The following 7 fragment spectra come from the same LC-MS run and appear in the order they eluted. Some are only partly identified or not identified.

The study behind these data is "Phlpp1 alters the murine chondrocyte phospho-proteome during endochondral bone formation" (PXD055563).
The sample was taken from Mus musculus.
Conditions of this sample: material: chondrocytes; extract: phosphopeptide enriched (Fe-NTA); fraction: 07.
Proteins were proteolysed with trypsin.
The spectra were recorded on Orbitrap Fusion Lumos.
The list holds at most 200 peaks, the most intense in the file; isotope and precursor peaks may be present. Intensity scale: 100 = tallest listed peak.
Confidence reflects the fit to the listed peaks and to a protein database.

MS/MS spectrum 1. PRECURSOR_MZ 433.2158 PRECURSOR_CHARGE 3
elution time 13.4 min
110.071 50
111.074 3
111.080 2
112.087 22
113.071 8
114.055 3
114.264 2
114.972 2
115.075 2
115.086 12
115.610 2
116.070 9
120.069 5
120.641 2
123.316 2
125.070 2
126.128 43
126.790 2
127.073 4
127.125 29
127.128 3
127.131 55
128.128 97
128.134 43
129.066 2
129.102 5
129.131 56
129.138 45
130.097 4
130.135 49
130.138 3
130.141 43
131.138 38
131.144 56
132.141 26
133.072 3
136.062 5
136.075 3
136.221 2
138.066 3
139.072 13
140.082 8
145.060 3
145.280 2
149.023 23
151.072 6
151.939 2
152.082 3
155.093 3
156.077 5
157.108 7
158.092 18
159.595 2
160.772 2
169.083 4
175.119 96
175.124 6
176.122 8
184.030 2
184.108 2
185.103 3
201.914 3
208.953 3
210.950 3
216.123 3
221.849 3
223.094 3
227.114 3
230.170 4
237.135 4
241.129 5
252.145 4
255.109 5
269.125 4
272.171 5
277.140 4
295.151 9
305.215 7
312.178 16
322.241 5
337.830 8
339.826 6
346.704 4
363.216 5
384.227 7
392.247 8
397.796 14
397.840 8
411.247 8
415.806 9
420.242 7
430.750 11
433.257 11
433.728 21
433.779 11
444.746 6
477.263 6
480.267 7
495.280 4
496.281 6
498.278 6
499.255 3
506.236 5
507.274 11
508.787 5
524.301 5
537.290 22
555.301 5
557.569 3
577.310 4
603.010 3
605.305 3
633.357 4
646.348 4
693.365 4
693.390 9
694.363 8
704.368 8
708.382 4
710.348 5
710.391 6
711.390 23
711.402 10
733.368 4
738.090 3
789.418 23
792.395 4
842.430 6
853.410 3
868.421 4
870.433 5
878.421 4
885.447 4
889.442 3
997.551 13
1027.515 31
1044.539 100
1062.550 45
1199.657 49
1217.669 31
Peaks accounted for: tag reporter at 128.128, y1 at 175.119, tag reporter at 131.144, tag reporter at 129.131, tag reporter at 127.131, imm. H at 110.071, tag reporter at 130.135, tag reporter at 129.138, tag reporter at 130.141, tag reporter at 126.128, tag reporter at 128.134, tag reporter at 131.138, tag reporter at 127.125, tag reporter at 132.141, b5-H3PO4 at 789.418, imm. R-NH3 at 112.087, y5-H3PO4 at 537.290, y1-NH3 at 158.092, y2 at 312.178, b2 at 507.274, y2-NH3 at 295.151, y6-H3PO4 at 693.390, b1 at 392.247, y3 at 411.247, y1 isotope at 176.122, intact tag at 305.215, y1-H2O at 157.108, y4-H3PO4 at 480.267, b6-H3PO4++ at 444.746, b3-NH3 at 646.348, imm. H isotope at 111.074, tag reporter at 130.138, tag reporter at 127.128
Assignment: (tmtpro)-SDRGS(ph)VHR [probable, 95%]
PTMs: a TMTpro tag on the N-terminus and phosphorylation on S5
Theoretical neutral mass: 1296.6261 Da
Bond coverage: 5 of 7

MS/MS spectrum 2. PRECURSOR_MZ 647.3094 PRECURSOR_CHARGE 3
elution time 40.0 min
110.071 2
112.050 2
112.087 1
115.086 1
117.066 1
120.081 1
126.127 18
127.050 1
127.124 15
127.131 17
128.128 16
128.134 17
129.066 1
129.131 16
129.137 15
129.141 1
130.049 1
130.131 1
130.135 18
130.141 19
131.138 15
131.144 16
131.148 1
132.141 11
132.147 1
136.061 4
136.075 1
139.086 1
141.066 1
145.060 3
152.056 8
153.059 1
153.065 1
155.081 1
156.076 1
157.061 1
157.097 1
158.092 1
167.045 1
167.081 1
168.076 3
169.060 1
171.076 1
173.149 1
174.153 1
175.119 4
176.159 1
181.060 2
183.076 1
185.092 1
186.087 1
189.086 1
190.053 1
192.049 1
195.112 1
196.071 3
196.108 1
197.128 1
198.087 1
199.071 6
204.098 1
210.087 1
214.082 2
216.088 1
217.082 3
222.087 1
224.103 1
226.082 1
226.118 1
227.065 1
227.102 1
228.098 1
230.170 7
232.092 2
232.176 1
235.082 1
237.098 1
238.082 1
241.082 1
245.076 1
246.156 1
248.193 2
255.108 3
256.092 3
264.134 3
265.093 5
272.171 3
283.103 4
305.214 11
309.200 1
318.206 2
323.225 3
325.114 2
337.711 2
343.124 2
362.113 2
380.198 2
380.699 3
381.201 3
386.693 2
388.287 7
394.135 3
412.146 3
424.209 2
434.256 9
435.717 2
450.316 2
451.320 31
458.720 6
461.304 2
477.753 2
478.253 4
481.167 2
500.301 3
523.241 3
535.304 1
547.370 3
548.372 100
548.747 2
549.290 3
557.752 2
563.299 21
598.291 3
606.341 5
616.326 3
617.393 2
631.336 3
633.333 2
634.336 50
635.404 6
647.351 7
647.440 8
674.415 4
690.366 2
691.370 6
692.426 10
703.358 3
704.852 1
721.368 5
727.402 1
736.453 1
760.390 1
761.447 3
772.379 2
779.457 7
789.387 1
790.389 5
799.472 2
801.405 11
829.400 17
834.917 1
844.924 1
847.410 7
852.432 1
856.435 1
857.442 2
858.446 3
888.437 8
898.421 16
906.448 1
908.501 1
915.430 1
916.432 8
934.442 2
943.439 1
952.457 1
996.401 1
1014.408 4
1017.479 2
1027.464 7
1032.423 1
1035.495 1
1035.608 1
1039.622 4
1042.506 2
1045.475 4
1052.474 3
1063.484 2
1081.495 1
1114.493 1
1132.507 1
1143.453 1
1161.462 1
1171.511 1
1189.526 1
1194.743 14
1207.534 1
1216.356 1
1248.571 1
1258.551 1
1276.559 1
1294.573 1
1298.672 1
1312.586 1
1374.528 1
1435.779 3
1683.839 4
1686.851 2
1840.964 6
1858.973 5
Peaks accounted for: y2 at 548.372, b3 at 634.336, y1 at 451.320, b2 at 563.299, tag reporter at 130.141, tag reporter at 126.127, tag reporter at 130.135, tag reporter at 128.134, tag reporter at 127.131, tag reporter at 129.131, tag reporter at 131.144, tag reporter at 128.128, tag reporter at 131.138, tag reporter at 129.137, tag reporter at 127.124, tag reporter at 132.141, intact tag at 305.214, y4 at 692.426, b1 at 434.256, b6-H3PO4 at 847.410, y5 at 779.457, internal SE-H2O at 199.071, y3 at 635.404, b5-H3PO4 at 790.389, b4 at 721.368, a3 at 606.341, b7-H2O at 1014.408, y4-H2O at 674.415, y5-H2O at 761.447, b4-H2O at 703.358, internal SE at 217.082, internal GS at 145.060, b3-H2O at 616.326, y3++ at 318.206, internal SGS at 232.092, internal SGS-H2O at 214.082, y4-H2O++ at 337.711, b7-H3PO4 at 934.442, b8-H3PO4 at 1063.484, y3-H2O at 617.393, a2 at 535.304, internal SP-CO at 157.097, internal GS-CO at 117.066, y3-H2O++ at 309.200, internal SP-H2O at 167.081, tag reporter at 129.141, internal SP at 185.092, internal SE-CO at 189.086, y6 at 908.501, b10-H3PO4 at 1207.534, tag reporter at 130.131, internal GS-H2O at 127.050, b11-H2O at 1374.528, b7 at 1032.423, tag reporter at 132.147, b8-H2O at 1143.453, b8 at 1161.462, tag reporter at 131.148, b11-H3PO4 at 1294.573, y12-H3PO4++ at 704.852
Assignment: (tmtpro)-EEASS(ph)GSESGSPK(tmtpro) [probable, 95%]
PTMs: a TMTpro tag on the N-terminus, phosphorylation on S5 and a TMTpro tag on K13
Theoretical neutral mass: 1938.9069 Da
Bond coverage: 10 of 12

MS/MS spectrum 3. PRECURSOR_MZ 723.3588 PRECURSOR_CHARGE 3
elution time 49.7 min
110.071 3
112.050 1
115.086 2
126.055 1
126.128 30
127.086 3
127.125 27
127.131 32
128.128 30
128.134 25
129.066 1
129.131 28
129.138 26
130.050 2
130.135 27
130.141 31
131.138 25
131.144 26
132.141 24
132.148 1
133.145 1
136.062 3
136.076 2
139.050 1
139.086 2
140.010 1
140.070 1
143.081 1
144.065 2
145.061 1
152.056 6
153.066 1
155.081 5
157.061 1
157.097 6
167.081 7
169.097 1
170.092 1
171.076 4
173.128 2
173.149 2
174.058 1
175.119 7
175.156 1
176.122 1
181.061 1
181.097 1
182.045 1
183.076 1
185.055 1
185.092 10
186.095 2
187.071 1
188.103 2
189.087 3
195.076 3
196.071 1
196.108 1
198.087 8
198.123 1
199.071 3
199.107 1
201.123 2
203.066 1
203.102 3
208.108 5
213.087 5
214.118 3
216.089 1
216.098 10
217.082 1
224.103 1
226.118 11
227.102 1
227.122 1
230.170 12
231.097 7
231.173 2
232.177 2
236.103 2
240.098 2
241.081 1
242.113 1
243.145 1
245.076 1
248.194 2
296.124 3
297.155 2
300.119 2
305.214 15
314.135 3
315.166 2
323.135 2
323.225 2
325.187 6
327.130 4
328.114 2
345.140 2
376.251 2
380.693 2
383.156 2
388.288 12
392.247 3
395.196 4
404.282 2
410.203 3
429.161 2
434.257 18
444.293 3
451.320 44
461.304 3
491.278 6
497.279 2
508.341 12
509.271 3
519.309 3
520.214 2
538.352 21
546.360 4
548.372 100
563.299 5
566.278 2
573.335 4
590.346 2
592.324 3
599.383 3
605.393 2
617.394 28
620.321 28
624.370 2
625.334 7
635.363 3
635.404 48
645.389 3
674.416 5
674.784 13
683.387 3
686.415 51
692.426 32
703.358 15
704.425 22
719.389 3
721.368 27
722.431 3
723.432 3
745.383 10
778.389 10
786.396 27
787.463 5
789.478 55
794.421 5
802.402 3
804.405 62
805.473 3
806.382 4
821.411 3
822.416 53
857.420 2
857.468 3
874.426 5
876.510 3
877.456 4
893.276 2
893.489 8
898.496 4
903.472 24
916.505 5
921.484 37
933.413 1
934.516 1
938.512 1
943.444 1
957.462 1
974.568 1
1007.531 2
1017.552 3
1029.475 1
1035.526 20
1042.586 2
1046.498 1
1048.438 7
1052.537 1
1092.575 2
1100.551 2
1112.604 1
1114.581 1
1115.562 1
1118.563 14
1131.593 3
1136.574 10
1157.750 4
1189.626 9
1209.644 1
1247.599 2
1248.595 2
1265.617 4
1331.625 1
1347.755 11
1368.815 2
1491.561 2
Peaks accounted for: y2 at 548.372, b5-H2O at 804.405, b5 at 822.416, y3 at 635.404, y1 at 451.320, b6 at 921.484, tag reporter at 127.131, tag reporter at 130.141, tag reporter at 126.128, tag reporter at 128.128, tag reporter at 129.131, y3-H2O at 617.394, b3 at 620.321, b4 at 721.368, tag reporter at 127.125, tag reporter at 130.135, tag reporter at 131.144, tag reporter at 129.138, tag reporter at 131.138, tag reporter at 128.134, b6-H2O at 903.472, tag reporter at 132.141, y4-H3PO4 at 704.425, b7 at 1035.526, b1 at 434.257, intact tag at 305.214, b4-H2O at 703.358, b8-H2O at 1118.563, internal NT at 216.098, b8 at 1136.574, internal SP at 185.092, internal NT-H2O at 198.087, a6 at 893.489, internal SP-H2O at 167.081, internal ET at 231.097, b2 at 491.278, internal SP-CO at 157.097, a5 at 794.421, internal ET-H2O at 213.087, b9 at 1265.617, internal NTE-H2O at 327.130, y5-H3PO4 at 805.473, y4 at 802.402, a3 at 592.324, internal TT at 203.102, internal VN at 214.118, internal TVN-H2O at 297.155, internal NTE at 345.140, b9-NH3 at 1248.595, internal TVN at 315.166, internal NT-CO at 188.103, internal TV-CO at 173.128, a7 at 1007.531, internal SP isotope at 186.095, internal TV at 201.123, tag reporter at 132.148, tag reporter at 133.145, y6-H3PO4 at 934.516, internal GE at 187.071
Assignment: (tmtpro)-EGETTVNTETS(ph)SPK(tmtpro) [favoured, 80%]; else (tmtpro)-EGETTVNTETSS(ph)PK(tmtpro) [outside chance, 20%]
Same sequence; the site is what is uncertain.

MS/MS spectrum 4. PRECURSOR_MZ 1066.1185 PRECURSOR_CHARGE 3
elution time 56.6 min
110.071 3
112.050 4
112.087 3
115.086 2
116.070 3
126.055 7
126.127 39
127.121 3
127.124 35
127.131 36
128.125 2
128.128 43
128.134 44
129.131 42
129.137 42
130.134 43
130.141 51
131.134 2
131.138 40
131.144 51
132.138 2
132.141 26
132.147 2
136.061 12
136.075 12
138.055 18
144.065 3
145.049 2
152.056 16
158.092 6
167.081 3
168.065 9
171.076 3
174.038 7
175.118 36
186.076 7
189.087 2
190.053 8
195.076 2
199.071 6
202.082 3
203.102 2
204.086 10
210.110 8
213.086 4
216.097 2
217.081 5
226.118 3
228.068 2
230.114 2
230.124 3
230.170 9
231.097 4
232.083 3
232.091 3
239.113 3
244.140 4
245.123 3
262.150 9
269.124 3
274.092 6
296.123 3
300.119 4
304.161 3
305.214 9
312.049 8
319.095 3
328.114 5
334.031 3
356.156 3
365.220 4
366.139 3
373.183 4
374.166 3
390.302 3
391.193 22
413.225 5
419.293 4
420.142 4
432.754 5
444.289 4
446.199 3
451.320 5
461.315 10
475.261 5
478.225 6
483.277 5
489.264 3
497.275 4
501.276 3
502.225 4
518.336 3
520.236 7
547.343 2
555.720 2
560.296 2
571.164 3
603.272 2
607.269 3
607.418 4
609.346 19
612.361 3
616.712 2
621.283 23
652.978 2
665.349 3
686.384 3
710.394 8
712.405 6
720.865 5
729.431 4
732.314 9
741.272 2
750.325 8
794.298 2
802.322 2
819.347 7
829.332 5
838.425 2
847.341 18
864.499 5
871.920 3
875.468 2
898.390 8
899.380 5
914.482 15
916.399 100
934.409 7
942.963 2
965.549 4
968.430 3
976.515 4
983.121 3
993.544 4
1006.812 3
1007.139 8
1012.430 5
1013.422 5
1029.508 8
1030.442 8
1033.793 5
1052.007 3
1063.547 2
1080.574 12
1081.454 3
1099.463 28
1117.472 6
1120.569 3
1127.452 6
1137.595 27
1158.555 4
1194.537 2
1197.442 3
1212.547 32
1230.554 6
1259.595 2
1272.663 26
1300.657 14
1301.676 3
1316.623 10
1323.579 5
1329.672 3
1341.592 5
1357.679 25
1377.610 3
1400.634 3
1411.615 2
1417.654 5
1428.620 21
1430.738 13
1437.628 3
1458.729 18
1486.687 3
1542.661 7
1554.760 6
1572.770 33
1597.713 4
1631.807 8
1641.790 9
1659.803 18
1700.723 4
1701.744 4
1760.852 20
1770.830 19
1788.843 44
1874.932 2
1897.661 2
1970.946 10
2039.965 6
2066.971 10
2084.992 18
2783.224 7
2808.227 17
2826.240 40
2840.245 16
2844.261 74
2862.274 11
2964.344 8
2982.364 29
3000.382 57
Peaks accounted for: y8-H3PO4 at 916.399, tag reporter at 130.141, tag reporter at 131.144, tag reporter at 128.134, tag reporter at 128.128, tag reporter at 130.134, tag reporter at 129.131, tag reporter at 129.137, tag reporter at 131.138, tag reporter at 126.127, y1 at 175.118, tag reporter at 127.131, tag reporter at 127.124, b12 at 1572.770, b8 at 1137.595, a9 at 1272.663, tag reporter at 132.141, b10 at 1357.679, y5 at 621.283, y3 at 391.193, b14-H3PO4 at 1770.830, b17-H3PO4 at 2084.992, b11 at 1458.729, b9 at 1300.657, a11 at 1430.738, b7 at 1080.574, imm. Y at 136.075, b1 at 461.315, b16-H3PO4 at 1970.946, b13-H3PO4 at 1641.790, y6-H2O at 732.314, intact tag at 305.214, y9-H3PO4 at 1030.442, y6 at 750.325, y4 at 520.236, y7-H3PO4 at 819.347, b12-H2O at 1554.760, y10-H3PO4 at 1117.472, b4-NH3 at 712.405, y11-H3PO4 at 1230.554, y1-NH3 at 158.092, b11-H2O++ at 720.865, b6 at 993.544, b4 at 729.431, b6-NH3 at 976.515, y3-H2O at 373.183, y4-H2O at 502.225, b6++ at 497.275, b4++ at 365.220, a6 at 965.549, y3-NH3 at 374.166, b8-NH3 at 1120.569, b2 at 518.336, internal GPN at 269.124, y2 at 304.161, imm. R-NH3 at 112.087, tag reporter at 127.121, y10-H2O at 1197.442, b7-NH3 at 1063.547, tag reporter at 128.125, b5-NH3 at 875.468, tag reporter at 131.134, y5-H2O at 603.272, b8-H2O++ at 560.296, tag reporter at 132.138, tag reporter at 132.147
Assignment: (tmtpro)-RGPNYTSGYGTNS(ph)ELSNPS(ph)ETESER [uncertain, 60%]; else (tmtpro)-RGPNYTSGYGTNSELS(ph)NPS(ph)ETESER [outside chance, 35%]
Same sequence; the site is what is uncertain.

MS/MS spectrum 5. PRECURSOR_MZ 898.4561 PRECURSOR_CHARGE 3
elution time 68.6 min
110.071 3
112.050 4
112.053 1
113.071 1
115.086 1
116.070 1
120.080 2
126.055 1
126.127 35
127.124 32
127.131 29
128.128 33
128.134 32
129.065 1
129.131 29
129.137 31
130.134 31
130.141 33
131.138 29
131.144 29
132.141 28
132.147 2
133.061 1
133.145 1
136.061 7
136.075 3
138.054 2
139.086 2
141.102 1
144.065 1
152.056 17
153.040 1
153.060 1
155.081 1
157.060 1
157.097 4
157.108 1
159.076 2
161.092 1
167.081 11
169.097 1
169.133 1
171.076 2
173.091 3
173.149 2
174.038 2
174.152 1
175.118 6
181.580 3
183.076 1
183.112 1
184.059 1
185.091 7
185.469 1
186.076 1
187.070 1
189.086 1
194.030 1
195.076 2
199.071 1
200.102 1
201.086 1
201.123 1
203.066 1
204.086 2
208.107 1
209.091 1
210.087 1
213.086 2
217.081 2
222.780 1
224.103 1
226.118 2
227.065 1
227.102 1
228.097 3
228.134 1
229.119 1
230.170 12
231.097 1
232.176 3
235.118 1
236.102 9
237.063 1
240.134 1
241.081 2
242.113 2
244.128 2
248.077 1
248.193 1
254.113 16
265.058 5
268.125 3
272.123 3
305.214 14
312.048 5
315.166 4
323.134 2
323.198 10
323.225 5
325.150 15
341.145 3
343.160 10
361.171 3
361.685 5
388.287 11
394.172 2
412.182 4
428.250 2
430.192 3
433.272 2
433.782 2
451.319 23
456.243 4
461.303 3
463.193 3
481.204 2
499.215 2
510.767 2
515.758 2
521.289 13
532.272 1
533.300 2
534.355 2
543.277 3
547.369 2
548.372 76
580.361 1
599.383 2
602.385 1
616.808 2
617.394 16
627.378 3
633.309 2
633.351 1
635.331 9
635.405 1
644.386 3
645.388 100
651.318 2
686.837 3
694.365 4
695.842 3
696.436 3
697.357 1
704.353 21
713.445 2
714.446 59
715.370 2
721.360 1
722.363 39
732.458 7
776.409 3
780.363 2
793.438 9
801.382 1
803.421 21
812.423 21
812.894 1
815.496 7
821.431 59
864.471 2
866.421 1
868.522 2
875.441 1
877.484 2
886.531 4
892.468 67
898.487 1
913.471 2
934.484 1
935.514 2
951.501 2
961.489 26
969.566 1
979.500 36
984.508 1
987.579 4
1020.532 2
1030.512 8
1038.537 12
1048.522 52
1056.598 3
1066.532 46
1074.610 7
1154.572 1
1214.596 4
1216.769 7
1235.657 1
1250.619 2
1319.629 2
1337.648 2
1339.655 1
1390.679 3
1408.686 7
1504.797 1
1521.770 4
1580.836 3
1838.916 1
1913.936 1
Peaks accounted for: y2 at 548.372, b6 at 892.468, b5 at 821.431, y4-H3PO4 at 714.446, b8-H2O at 1048.522, b8 at 1066.532, b4 at 722.363, b7 at 979.500, tag reporter at 126.127, tag reporter at 130.141, tag reporter at 128.128, tag reporter at 127.124, tag reporter at 128.134, tag reporter at 130.134, tag reporter at 129.137, tag reporter at 129.131, tag reporter at 127.131, tag reporter at 131.144, tag reporter at 131.138, tag reporter at 132.141, b7-H2O at 961.489, y1 at 451.319, b5-H2O at 803.421, y4 at 812.423, b4-H2O at 704.353, internal SSP-H2O at 254.113, y3-H3PO4 at 617.394, intact tag at 305.214, b2 at 521.289, a8 at 1038.537, internal SP-H2O at 167.081, internal ASSP at 343.160, b3 at 635.331, a5 at 793.438, internal SP at 185.091, b12 at 1408.686, y8-H3PO4 at 1074.610, y5-H3PO4 at 815.496, internal PS(ph) at 265.058, internal PSSAI at 456.243, y6-H3PO4 at 886.531, internal SP-CO at 157.097, y7-H3PO4 at 987.579, b13 at 1521.770, a4 at 694.365, internal SSP at 272.123, b12-H2O at 1390.679, internal STAT at 361.171, y7++ at 543.277, internal TA at 173.091, internal ST-H2O at 171.076, b10 at 1250.619, y3 at 715.370, a6 at 864.471, a7 at 951.501, b11 at 1337.648, internal AS at 159.076, tag reporter at 132.147, b11-H2O at 1319.629, y5 at 913.471, internal IS at 201.123, y3-H2O at 697.357, b6-NH3 at 875.441, y8-H2O at 1154.572, internal TA-H2O at 155.081, y6 at 984.508, internal IS-H2O at 183.112, internal ST-CO at 161.092, tag reporter at 133.145, internal ST at 189.086, internal PS(ph)-CO at 237.063
Assignment: (tmtpro)-TDNSVASSPSSAISTATPS(ph)PK(tmtpro) [secure, 99%]
PTMs: a TMTpro tag on the N-terminus, phosphorylation on S19 and a TMTpro tag on K21
Theoretical neutral mass: 2692.3454 Da
Bond coverage: 18 of 20

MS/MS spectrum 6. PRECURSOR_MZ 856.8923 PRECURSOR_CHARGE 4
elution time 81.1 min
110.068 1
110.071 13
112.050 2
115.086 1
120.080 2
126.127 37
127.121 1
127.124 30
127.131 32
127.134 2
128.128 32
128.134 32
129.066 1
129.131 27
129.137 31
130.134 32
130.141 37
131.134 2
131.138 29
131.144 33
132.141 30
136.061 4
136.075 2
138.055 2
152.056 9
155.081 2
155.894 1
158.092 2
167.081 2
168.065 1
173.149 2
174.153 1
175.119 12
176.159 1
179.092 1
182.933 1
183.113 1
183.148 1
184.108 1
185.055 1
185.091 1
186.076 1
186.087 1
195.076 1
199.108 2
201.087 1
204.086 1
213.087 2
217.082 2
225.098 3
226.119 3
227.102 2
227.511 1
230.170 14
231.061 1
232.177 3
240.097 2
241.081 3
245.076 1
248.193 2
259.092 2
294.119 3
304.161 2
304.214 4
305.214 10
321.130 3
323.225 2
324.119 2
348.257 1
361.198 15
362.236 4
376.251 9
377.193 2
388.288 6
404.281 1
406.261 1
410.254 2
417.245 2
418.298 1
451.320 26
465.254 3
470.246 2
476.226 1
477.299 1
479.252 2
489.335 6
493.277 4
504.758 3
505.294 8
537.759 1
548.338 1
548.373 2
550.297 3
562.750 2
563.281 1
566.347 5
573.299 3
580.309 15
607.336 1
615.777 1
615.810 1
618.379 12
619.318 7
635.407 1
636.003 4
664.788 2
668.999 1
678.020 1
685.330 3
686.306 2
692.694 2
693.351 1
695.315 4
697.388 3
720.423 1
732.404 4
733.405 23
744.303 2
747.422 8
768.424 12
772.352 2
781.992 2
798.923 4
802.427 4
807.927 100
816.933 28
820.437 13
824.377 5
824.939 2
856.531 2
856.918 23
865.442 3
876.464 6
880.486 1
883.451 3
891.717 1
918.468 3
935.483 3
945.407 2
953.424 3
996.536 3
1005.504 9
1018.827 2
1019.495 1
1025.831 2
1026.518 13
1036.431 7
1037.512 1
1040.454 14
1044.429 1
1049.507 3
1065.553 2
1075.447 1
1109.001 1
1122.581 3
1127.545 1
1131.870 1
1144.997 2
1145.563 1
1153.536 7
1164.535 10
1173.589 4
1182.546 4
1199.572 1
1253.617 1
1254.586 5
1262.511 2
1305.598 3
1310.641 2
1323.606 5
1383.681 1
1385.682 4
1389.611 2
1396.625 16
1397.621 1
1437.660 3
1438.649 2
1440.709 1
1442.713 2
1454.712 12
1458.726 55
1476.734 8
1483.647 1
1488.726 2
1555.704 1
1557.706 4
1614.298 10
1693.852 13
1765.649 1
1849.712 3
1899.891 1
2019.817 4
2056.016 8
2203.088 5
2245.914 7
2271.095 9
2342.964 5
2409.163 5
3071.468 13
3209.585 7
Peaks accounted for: tag reporter at 126.127, tag reporter at 130.141, tag reporter at 131.144, tag reporter at 127.131, tag reporter at 130.134, tag reporter at 128.128, tag reporter at 128.134, tag reporter at 129.137, tag reporter at 132.141, tag reporter at 127.124, tag reporter at 131.138, tag reporter at 129.131, b4 at 733.405, y4 at 580.309, y8 at 1040.454, imm. H at 110.071, b5 at 820.437, b7-H3PO4 at 1026.518, y1 at 175.119, b3 at 618.379, intact tag at 305.214, b1 at 376.251, y15-H3PO4 at 2056.016, b2 at 505.294, y9 at 1153.536, y11-H3PO4 at 1323.606, y10 at 1254.586, y6 at 824.377, y16-H3PO4 at 2203.088, b8-H3PO4 at 1173.589, b5-H2O at 802.427, y7 at 953.424, y13-H3PO4++ at 935.483, y12-H3PO4 at 1437.660, b6++ at 479.252, b6-H2O++ at 470.246, imm. Y at 136.075, y1-NH3 at 158.092, b7++ at 562.750, y2 at 304.161, tag reporter at 127.134, imm. F at 120.080, tag reporter at 131.134, y3 at 417.245, a2 at 477.299, b9-H3PO4++ at 615.810, a1 at 348.257, y4-NH3 at 563.281, tag reporter at 127.121
Assignment: (tmtpro)-AEIDSHS(ph)FGEK(tmtpro)NS(ph)TLSEEDYIER [probable, 95%]
PTMs: a TMTpro tag on the N-terminus, phosphorylation on S7, a TMTpro tag on K11 and phosphorylation on S13
Theoretical neutral mass: 3423.5406 Da
Bond coverage: 16 of 22

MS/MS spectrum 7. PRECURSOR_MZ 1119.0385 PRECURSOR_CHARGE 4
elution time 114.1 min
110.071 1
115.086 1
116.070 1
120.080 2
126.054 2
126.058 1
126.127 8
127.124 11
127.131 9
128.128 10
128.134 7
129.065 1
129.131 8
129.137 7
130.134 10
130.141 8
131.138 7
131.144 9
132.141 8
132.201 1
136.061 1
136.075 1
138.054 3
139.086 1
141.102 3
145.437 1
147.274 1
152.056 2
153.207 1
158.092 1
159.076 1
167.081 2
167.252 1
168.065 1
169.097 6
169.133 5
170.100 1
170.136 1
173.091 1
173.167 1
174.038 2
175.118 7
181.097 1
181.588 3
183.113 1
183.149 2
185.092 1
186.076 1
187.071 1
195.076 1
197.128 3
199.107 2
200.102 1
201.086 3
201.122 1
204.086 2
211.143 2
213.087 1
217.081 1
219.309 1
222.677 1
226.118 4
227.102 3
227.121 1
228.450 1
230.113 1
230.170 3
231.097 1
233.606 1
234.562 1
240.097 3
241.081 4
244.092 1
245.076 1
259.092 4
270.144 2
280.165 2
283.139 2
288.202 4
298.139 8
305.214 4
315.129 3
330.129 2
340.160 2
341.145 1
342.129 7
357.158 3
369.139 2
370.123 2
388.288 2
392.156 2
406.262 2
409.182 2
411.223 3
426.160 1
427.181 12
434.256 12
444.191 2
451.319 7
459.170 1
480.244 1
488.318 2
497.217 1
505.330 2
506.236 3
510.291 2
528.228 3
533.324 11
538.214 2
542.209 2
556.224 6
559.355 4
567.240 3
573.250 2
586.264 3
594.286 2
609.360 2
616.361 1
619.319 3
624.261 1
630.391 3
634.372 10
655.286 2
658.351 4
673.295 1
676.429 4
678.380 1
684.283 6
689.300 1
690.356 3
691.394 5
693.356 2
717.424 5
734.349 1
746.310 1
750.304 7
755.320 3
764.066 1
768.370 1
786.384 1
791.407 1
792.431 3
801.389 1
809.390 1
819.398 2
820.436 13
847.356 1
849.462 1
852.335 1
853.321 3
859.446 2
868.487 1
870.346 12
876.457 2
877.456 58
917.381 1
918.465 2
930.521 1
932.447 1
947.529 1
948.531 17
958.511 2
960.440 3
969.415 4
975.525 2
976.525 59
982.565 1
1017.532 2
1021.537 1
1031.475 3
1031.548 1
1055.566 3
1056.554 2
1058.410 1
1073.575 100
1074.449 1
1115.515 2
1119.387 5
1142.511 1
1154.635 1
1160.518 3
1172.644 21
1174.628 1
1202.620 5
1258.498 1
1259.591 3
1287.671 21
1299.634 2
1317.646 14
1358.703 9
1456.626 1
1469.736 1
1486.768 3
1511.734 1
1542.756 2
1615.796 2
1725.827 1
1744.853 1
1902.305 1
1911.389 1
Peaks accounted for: b8 at 1073.575, b7 at 976.525, b6 at 877.456, y11 at 1172.644, y12 at 1287.671, a7 at 948.531, b10 at 1317.646, b5 at 820.436, b1 at 434.256, internal PAEE at 427.181, b2 at 533.324, tag reporter at 127.124, b3 at 634.372, tag reporter at 128.128, tag reporter at 130.134, tag reporter at 131.144, y13 at 1358.703, tag reporter at 127.131, tag reporter at 130.141, internal PAE at 298.139, tag reporter at 126.127, tag reporter at 132.141, tag reporter at 129.131, tag reporter at 128.134, tag reporter at 129.137, y1 at 175.118, internal PED at 342.129, tag reporter at 131.138, internal PAEEE at 556.224, internal PA at 169.097, internal PAEEEQ at 684.283, b4 at 691.394, y7 at 717.424, internal VP-CO at 169.133, b9 at 1202.620, intact tag at 305.214, y5 at 559.355, internal PQ at 226.118, y2 at 288.202, internal EE-H2O at 241.081, internal EE at 259.092, internal PLAE at 411.223, y14 at 1486.768, internal AE at 201.086, internal PEDPQ at 567.240, y6 at 630.391, internal PE at 227.102, internal PVC(cam)SAA at 586.264, internal VP at 197.128, b8-H2O at 1055.566, internal PA-CO at 141.102, internal PVC(cam) at 357.158, internal QAD at 315.129, internal PL-CO at 183.149, a2 at 505.330, b7-H2O at 958.511, internal PLAEV at 510.291, y4 at 488.318, internal AEE at 330.129, y10-NH3 at 1056.554, b10-H2O at 1299.634, internal PQG at 283.139, b6-H2O at 859.446, internal PLAEVV at 609.360, y15 at 1615.796, internal PQGG at 340.160, internal PL at 211.143, b12 at 1542.756, internal PVC(cam)S at 444.191, a1 at 406.262, internal PE-CO at 199.107, internal GE at 187.071, y14-NH3 at 1469.736, internal DPQ at 341.145, y11-H2O at 1154.635, b15-H3PO4 at 1725.827, internal VT at 201.122, b3-H2O at 616.361, y16 at 1744.853, internal PEDPQG at 624.261, internal ED at 245.076, internal AEEE at 459.170, internal EE-CO at 231.097, internal GEG at 244.092, internal QA at 200.102, internal TG at 159.076, internal AE-CO at 173.091, internal SAA at 230.113, internal DP at 213.087, a6 at 849.462, a9 at 1174.628, y1-NH3 at 158.092, y37-H2O++ at 1911.389, internal ED-CO at 217.081, internal PA isotope at 170.100, internal VT-H2O at 183.113, internal DP-CO at 185.092, internal PQ isotope at 227.121, internal VP-CO isotope at 170.136
Assignment: (tmtpro)-EVTGEGVPEDPQGGS(ph)PLAEVVPAEEEQADVPVC(cam)SAASLLR [secure, 99%]
PTMs: a TMTpro tag on the N-terminus, phosphorylation on S15 and carbamidomethylation on C33
Theoretical neutral mass: 4472.1267 Da
Bond coverage: 23 of 39